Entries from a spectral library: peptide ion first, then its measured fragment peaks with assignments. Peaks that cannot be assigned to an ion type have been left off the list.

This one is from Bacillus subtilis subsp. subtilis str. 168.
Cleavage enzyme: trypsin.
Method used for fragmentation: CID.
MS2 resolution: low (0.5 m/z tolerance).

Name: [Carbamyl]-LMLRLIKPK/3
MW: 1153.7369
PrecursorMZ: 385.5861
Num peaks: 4
157.0 4 b1
434.5 31 y7(2+)
500.0 100 y8(2+)
598.5 2 y5
Probability: 0.85

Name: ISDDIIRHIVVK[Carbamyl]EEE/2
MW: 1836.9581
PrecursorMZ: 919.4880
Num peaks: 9
577.3 14 y4
717.0 17 b12(2+)
775.4 7 y6
813.5 16 b7
846.0 41 b14(2+)
950.6 10 b8
1063.6 56 b9
1162.7 58 b10
1261.8 100 b11
Probability: 0.90